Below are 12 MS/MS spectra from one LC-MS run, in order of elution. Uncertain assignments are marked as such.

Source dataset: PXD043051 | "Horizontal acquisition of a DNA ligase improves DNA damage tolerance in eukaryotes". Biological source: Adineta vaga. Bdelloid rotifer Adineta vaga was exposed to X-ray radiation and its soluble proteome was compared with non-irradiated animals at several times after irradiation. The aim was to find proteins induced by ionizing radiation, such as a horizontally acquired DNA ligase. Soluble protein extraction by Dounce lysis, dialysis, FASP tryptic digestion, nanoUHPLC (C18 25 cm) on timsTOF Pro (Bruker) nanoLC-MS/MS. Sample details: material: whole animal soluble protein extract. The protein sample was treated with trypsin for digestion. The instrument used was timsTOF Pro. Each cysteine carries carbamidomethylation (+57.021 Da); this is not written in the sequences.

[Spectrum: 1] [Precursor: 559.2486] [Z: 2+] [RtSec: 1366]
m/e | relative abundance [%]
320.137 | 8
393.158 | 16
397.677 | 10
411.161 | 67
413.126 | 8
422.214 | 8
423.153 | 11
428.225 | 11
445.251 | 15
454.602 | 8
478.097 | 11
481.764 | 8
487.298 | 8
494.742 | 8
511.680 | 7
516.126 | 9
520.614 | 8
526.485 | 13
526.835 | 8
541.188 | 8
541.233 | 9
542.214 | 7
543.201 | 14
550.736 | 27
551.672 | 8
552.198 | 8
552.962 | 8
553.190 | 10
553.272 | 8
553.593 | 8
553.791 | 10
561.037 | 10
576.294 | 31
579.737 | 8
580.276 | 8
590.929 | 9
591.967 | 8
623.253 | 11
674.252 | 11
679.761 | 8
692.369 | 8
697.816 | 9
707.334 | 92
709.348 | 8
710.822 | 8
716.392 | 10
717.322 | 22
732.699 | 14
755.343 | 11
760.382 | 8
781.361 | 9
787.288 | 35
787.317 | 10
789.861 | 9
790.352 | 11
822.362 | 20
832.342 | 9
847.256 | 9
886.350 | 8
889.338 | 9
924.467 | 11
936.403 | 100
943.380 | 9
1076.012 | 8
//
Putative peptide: no peptide assigned
Precursor neutral mass: 1116.483 Da

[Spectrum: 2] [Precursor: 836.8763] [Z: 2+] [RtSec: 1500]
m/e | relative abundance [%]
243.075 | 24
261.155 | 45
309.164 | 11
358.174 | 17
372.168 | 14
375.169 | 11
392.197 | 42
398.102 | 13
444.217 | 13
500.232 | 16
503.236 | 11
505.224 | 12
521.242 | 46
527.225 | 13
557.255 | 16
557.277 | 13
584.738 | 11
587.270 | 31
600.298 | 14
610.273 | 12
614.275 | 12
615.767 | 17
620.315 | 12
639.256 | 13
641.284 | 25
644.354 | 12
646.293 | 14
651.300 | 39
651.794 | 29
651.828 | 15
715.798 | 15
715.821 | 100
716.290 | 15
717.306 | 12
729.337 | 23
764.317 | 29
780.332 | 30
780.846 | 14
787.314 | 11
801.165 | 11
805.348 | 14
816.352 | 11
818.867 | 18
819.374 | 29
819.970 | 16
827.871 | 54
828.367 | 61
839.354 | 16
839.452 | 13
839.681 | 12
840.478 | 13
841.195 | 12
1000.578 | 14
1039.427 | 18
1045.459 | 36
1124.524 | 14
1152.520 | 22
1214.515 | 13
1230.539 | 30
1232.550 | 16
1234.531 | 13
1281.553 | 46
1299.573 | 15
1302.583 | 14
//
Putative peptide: no reliable match
Precursor neutral mass: 1671.738 Da

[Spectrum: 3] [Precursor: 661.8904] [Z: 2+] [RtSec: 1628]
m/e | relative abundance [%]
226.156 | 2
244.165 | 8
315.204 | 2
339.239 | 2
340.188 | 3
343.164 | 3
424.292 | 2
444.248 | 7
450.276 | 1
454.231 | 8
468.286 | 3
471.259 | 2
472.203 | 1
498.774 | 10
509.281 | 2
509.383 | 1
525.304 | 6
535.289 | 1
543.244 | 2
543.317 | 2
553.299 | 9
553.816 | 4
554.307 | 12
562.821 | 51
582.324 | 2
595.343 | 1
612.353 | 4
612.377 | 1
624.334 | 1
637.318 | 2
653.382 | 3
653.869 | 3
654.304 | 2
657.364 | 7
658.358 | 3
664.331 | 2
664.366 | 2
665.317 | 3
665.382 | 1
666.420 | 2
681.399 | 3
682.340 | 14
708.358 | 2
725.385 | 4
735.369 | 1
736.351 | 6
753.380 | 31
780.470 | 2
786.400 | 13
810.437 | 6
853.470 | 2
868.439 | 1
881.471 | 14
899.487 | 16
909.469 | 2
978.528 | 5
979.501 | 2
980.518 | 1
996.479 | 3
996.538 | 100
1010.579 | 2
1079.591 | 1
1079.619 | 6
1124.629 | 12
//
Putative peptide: VVKPLENVQ(+0.98)APK (prob. 99%)
Mass error: +4.3 ppm; Bond coverage: 10 of 11; Precursor neutral mass: 1321.766 Da; Order not fixed by the main ion series: P11-K12
Explained peaks: 996.538: y9, 562.821: y10²⁺, 899.487: y8, 682.340: int PLENVQ(+0.98), 881.471: y8-H2O, 786.400: y7, 1124.629: y10, 554.307: y10-NH3²⁺, 498.774: y9²⁺, 553.299: int PLENV, 454.231: int PLEN, 244.165: y2, 657.364: y6, 444.248: y4, 1079.619: b10, 978.528: y9-H2O, 612.353: y11²⁺, 553.816: y10-H2O²⁺, 468.286: int KPLE, 340.188: int PLE, 653.382: precursor-NH3²⁺, 343.164: int ENV, 979.501: y9-NH3, 424.292: b4, 315.204: y3, 226.156: y2-H2O, 780.470: b7, 339.239: int KPL, 543.317: y5, 666.420: b6, 472.203: int ENVQ(+0.98)

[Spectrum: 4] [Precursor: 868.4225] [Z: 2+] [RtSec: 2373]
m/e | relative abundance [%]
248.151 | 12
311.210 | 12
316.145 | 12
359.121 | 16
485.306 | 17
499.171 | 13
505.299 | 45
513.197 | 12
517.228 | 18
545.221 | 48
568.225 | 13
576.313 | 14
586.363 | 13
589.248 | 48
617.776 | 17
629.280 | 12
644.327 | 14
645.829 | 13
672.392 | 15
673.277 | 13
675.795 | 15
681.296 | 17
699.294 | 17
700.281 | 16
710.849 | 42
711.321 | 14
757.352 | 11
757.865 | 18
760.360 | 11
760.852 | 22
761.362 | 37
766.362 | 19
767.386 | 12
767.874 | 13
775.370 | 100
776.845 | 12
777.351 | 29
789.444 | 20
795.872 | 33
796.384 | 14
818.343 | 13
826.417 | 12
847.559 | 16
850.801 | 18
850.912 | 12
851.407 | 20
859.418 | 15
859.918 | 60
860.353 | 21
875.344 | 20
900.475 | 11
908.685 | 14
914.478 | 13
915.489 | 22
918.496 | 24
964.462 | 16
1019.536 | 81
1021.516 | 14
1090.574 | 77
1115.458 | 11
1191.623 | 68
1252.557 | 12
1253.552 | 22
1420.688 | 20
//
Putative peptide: SVENN(+0.98)TATENAVSAVTK (prob. 85%); alternatively SVEN(+0.98)NTATENAVSAVTK (prob. 15%)
Too few site-determining ions to place the modification firmly.
Mass error: +1.9 ppm; Bond coverage: 8 of 16; Precursor neutral mass: 1734.830 Da; Order not fixed by the main ion series: S1-V2, N4-N5, N10-V12, S13-K17
Explained peaks for the leading candidate: 775.370: y15²⁺, 1019.536: y10, 1090.574: y11, 1191.623: y12, 859.918: precursor-NH3²⁺, 545.221: b5, 505.299: y5, 710.849: y14²⁺, 918.496: y9, 789.444: y8, 1420.688: y14, 766.362: y15-H2O²⁺, 517.228: a5, 699.294: b7-H2O, 700.281: b7-NH3, 359.121: int ENN(+0.98), 859.418: precursor-H2O²⁺, 586.363: y6-H2O, 818.343: b8, 316.145: b3, 900.475: y9-H2O, 1115.458: b11-NH3

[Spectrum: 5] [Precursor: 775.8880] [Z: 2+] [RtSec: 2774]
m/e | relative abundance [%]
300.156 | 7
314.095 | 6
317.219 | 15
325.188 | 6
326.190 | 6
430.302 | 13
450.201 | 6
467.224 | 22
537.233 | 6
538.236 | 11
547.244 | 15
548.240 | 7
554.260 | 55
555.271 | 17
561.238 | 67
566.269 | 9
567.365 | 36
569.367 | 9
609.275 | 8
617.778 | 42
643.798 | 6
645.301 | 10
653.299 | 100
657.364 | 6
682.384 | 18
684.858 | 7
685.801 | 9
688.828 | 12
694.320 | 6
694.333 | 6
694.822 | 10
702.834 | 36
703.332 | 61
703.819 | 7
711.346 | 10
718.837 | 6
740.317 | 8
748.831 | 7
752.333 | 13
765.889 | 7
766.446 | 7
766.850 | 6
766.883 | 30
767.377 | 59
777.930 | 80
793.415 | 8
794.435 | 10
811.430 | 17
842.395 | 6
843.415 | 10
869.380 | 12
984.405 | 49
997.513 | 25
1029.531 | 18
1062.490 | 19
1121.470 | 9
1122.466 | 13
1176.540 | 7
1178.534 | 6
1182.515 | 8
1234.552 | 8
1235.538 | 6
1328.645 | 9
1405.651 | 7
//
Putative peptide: QLT(-18.01)NDWEDHLAVK (prob. 60%); alternatively QLTND(-18.01)WEDHLAVK (prob. 30%); alternatively other (prob. 10%)
Too few site-determining ions to place the modification firmly.
Precursor neutral mass: 1549.761 Da
Explained peaks for the leading candidate: 653.299: b11²⁺, 561.238: b9²⁺, 703.332: b12²⁺ M+1, 767.377: precursor-NH3²⁺, 554.260: b5, 984.405: b8, 617.778: b10²⁺, 702.834: b12²⁺, 567.365: y5, 766.883: precursor-H2O²⁺, 997.513: y8, 682.384: y6, 811.430: y7, 317.219: y3, 430.302: y4, 869.380: b7, 694.822: b12-NH3²⁺ M+1, 1121.470: b9, 1234.552: b10, 793.415: y7-H2O, 609.275: b10-NH3²⁺, 537.233: b5-NH3, 694.320: b12-NH3²⁺, 325.188: b3

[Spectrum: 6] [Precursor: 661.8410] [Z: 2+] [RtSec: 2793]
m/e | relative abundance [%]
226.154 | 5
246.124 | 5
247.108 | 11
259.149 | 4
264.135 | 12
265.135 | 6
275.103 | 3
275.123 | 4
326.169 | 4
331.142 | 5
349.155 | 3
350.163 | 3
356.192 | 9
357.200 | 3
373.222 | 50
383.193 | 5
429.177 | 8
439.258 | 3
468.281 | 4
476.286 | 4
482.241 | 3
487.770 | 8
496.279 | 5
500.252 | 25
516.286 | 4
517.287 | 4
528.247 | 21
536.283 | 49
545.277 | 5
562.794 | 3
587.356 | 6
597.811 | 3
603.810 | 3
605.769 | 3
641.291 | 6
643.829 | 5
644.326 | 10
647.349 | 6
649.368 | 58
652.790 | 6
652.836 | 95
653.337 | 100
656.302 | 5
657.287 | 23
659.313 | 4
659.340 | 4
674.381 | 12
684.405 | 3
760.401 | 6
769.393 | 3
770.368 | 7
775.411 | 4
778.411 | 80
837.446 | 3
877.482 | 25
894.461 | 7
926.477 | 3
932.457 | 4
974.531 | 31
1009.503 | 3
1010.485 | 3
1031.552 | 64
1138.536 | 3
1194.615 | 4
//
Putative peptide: unassigned
Precursor neutral mass: 1321.667 Da

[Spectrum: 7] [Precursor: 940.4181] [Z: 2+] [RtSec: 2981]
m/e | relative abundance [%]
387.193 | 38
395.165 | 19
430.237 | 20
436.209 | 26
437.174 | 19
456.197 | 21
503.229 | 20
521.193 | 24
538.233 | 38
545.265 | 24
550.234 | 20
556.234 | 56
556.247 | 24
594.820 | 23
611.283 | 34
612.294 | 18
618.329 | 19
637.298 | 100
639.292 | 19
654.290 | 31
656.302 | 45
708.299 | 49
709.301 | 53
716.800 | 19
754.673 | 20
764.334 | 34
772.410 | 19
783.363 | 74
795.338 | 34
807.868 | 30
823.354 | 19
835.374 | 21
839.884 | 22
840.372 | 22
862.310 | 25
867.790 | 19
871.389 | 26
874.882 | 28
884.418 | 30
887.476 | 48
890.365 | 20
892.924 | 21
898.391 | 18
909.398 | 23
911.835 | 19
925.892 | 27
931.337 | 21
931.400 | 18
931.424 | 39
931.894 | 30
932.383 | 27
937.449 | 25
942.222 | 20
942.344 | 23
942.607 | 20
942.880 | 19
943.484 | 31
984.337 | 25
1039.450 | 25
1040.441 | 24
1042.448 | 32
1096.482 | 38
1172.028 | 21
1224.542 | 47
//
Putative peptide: DPQNTVQGPFSSADMER at M+1 (prob. 99%)
Bond coverage: 8 of 16; Precursor neutral mass: 1878.822 Da (M+1 peak); Order not fixed by the main ion series: D1-T5, S12-A13, D14-R17
Explained peaks: 637.298: b6-H2O, 783.363: b7, 556.234: b5, 709.301: y6 M+1, 708.299: y6, 1224.542: y11, 1096.482: y10, 538.233: b5-H2O, 795.338: y7, 931.894: precursor-NH3²⁺ M+1, 937.449: b9, 1039.450: y9, 840.372: b8, 550.234: y4, 823.354: b8-NH3, 437.174: b4-H2O, 931.400: precursor-NH3²⁺

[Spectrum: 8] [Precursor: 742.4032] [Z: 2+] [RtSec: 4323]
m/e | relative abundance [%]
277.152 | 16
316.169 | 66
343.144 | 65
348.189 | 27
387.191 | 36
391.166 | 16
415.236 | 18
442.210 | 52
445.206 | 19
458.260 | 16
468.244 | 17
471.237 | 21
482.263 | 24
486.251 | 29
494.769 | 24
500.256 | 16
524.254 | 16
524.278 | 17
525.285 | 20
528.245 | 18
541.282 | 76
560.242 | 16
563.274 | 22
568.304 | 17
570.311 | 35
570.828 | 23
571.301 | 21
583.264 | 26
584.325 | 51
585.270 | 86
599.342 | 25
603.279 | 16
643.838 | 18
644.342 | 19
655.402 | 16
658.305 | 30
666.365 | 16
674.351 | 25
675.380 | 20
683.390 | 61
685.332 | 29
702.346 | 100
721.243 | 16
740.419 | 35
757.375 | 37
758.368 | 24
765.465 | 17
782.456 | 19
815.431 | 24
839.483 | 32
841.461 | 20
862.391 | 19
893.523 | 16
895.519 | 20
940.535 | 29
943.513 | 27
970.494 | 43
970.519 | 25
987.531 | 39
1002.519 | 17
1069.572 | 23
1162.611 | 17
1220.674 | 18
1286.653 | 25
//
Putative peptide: unidentified
Precursor neutral mass: 1482.792 Da

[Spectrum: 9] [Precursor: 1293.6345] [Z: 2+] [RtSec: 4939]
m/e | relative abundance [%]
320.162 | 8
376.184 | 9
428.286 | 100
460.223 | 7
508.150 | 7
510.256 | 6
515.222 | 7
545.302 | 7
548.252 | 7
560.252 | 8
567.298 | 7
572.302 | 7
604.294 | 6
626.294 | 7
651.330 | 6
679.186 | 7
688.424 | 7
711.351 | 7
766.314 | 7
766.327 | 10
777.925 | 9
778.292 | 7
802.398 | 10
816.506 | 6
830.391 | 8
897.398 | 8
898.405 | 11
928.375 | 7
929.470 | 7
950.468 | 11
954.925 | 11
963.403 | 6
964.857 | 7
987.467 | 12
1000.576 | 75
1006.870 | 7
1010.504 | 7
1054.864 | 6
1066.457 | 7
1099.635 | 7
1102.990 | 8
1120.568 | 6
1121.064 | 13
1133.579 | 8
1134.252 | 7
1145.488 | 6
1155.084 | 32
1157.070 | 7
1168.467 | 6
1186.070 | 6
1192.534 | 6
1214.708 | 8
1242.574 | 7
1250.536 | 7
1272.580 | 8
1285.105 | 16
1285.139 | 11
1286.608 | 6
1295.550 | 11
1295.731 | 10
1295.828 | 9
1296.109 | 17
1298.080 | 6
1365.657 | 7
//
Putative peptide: FATVEFSDETSGTN(+0.98)VPSQFIPAIK (prob. 55%); alternatively FATVEFSDETSGTNVPSQFIPAIK at M+1 (prob. 10%); alternatively other (prob. 35%)
Deamidation and a 13C precursor both add about 1 Da.
Precursor neutral mass: 2585.254 Da
Explained peaks for the leading candidate: 428.286: y4, 1000.576: y9, 1285.105: precursor-NH3²⁺, 376.184: int VEF, 897.398: b8, 320.162: b3, 1099.635: y10, 816.506: y7

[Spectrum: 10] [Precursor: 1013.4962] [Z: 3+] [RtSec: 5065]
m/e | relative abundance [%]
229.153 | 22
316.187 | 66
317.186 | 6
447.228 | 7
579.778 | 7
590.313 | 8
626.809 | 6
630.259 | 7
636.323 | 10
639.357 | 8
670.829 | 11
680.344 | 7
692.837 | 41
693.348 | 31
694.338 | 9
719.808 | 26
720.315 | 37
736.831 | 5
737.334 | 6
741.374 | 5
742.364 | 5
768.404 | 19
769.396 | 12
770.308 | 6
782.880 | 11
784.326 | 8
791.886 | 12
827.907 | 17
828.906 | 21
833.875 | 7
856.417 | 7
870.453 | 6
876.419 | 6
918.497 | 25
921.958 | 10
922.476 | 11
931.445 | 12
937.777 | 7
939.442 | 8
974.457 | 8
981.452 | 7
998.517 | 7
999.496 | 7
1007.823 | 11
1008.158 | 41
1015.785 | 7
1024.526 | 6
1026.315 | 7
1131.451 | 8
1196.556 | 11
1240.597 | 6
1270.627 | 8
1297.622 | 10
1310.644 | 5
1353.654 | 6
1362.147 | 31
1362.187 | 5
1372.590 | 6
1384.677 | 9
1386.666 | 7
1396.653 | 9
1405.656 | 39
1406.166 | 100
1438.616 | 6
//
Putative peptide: LAGHFLETQCLNPTFLCNHPQLMSPL (prob. 90%)
Mass error: +1.8 ppm; Bond coverage: 11 of 25; Precursor neutral mass: 3037.467 Da; Termini: one end was not made by the enzyme; Order not fixed by the main ion series: L1-L6, T8-L11, F15-L16, C17-N18, H19-L22, P25-L26
Explained peaks: 1406.166: b24²⁺ M+1, 316.187: y3, 692.837: b12²⁺, 1405.656: b24²⁺, 1362.147: b23²⁺, 229.153: y2, 768.404: b7, 827.907: y14²⁺, 791.886: b14²⁺, 1196.556: y10, 922.476: y8, 782.880: b14-H2O²⁺, 1007.823: precursor-NH3³⁺, 921.958: b16²⁺, 1384.677: b12, 1396.653: b24-H2O²⁺, 1270.627: b11, 639.357: b6, 447.228: y4, 856.417: b15-H2O²⁺, 876.419: y15-NH3²⁺, 1353.654: b23-NH3²⁺, 626.809: b11-H2O²⁺, 741.374: b13²⁺

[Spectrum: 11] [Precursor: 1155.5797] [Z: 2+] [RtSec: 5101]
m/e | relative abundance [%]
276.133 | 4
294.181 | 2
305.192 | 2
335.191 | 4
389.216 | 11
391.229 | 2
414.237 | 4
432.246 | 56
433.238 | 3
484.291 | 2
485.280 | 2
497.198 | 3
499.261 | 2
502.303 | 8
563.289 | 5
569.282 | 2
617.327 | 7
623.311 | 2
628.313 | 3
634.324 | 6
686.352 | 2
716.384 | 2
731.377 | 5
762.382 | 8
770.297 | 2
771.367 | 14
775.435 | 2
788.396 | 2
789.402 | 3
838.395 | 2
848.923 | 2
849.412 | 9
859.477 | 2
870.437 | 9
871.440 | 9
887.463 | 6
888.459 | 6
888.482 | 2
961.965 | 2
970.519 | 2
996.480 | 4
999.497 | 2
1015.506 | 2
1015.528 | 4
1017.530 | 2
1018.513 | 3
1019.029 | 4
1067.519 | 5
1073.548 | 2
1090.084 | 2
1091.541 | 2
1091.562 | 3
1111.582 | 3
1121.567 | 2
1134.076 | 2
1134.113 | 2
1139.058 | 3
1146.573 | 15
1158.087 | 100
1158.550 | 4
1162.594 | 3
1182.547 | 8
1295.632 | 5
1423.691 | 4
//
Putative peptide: QFLIDNGVQLDSFS(+27.99)QALSTAK (prob. 20%); alternatively QFLIDNGVQLDSFSQALS(+27.99)TAK (prob. 20%); alternatively QFLIDNGVQLDS(+27.99)FSQALSTAK (prob. 15%); alternatively QFLIDNGVQLDSFSQALSTAK(+27.99) (prob. 15%); alternatively other (prob. 30%)
Too few site-determining ions to place the modification firmly.
Precursor neutral mass: 2309.145 Da
Explained peaks for the leading candidate: 1146.573: precursor-H2O²⁺, 771.367: b7-NH3, 389.216: b3, 871.440: b8-NH3 M+1, 870.437: b8-NH3, 1182.547: y11, 502.303: b4, 617.327: b5, 888.459: b8 M+1, 887.463: b8, 1067.519: y10, 1295.632: y12, 731.377: b6, 1423.691: y13, 1015.528: b9, 276.133: b2, 1111.582: b10-NH3, 1091.562: y20²⁺, 484.291: b4-H2O, 485.280: b4-NH3, 788.396: b7

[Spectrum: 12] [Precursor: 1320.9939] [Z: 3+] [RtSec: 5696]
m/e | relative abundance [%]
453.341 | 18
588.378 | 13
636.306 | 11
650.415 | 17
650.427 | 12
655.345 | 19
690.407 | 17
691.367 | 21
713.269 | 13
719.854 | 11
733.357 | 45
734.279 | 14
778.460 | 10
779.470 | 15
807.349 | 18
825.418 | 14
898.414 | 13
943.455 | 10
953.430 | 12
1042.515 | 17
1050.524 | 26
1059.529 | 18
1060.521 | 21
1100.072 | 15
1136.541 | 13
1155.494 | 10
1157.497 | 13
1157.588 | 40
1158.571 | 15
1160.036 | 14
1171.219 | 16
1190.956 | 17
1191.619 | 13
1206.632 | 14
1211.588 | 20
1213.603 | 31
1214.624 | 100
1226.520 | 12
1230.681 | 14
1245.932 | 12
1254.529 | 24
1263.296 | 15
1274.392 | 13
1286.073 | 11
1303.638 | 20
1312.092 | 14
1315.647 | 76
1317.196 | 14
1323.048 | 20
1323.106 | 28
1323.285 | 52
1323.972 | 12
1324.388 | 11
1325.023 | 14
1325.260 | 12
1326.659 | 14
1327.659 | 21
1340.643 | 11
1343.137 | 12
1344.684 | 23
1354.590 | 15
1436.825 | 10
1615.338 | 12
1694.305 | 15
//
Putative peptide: LIIITNPNVDHQAVDEASFVNIPVIAFCDPSTCLR, carrying a sodium ion in place of a proton (+21.982 Da) at an undetermined site (prob. 40%); alternatively other (prob. 60%)
Precursor neutral mass: 3959.960 Da
Explained peaks: 733.357: y6, 1213.603: b22²⁺, 1050.524: b19²⁺, 453.341: b4, 1100.072: b20²⁺, 1230.681: b11, 1226.520: y10, 650.427: b6-H2O, 636.306: y5, 719.854: y12²⁺, 1155.494: y9